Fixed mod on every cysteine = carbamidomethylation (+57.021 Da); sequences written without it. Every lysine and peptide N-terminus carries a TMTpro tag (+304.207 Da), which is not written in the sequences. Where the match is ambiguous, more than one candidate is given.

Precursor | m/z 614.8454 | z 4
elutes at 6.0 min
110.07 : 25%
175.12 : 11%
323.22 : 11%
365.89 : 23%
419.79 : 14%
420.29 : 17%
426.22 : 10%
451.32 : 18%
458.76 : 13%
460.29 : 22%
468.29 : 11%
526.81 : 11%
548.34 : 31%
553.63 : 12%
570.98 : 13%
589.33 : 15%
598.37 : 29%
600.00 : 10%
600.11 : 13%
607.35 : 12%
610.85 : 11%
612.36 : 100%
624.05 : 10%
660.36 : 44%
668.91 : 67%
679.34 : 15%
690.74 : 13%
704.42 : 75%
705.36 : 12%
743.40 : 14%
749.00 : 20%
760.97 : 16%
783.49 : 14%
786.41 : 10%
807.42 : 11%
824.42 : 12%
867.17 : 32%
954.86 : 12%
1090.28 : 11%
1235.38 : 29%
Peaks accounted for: {"y1 +R": 175.12, "y4 +LTA": 460.29, "y5 +E": 589.33, "y6 +A": 660.36, "y7 +M[Oxidation]": 807.42, "b2 2+ +KT": 419.79, "b4 2+ +QE": 548.34, "b5 2+ +Q": 612.36, "b6 2+ +L": 668.91, "b7 2+ +A": 704.42, "b8 2+ +L": 760.97, "y7-CH4SO": 743.40}
Leading candidate: KTQEQLALEM[Oxidation]AELTAR - 0.99
Mods: oxidation on M10
Elemental formula: C93[13C]14H184N24[15N]4O34S
Explained intensity: 50%
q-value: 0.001
Protein match: Moesin (MSN, P26038)
Residues: 412-427
Observed mass: 2455.352 Da

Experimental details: The origin of the sample is Homo sapiens. The sample: run type: fraction series; material: spinal cord tissue; extract: high-pH reversed-phase peptide fraction; fraction: 86. enzyme=trypsin. MS/MS on Orbitrap Astral, fragmentation by HCD.